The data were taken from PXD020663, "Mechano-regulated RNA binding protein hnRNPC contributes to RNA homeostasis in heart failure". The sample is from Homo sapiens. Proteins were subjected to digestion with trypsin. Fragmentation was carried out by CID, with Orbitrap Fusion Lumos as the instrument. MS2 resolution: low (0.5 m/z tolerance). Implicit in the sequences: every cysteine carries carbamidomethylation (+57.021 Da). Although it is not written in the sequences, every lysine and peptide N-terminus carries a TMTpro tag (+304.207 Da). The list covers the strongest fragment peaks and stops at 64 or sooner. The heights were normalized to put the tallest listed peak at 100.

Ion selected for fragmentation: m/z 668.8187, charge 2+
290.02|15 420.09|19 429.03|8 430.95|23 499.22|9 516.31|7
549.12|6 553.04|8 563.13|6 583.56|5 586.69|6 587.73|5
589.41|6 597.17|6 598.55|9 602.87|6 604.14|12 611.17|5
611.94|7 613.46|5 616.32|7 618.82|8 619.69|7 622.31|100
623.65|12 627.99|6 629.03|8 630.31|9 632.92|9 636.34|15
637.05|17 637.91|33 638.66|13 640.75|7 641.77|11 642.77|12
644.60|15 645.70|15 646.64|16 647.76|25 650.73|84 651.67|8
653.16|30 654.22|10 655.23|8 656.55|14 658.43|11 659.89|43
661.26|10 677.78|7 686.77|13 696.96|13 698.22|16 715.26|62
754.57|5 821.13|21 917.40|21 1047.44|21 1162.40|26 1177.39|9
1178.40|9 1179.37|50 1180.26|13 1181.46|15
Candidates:
- DSDQAPEDR (99%)
Modifications: only the fixed ones
Chemical formula: C47[13C]7H86N14[15N]2O23
Calculated monoisotopic mass: 1335.6227 Da
Mass error: +0.1 ppm
Matched intensity: 32%
Bonds covered: 4 of 8
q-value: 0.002
Source protein: Unconventional myosin-XVIIIb (MYO18B, Q8IUG5)
Protein's organism: Homo sapiens
Precursor neutral mass: 1335.623 Da
Order not fixed by the main ion series: S2-D3, Q4-E7
Fragment ions: y_2 +DR 290.02, y_6 715.26, y_8 +SD 917.40, b_1 +D 420.09, b_3 +SD 622.31, b_7 1047.44, b_8 +D 1162.40, y_6-17 698.22, b_3-18 604.14, parent-18^2 659.89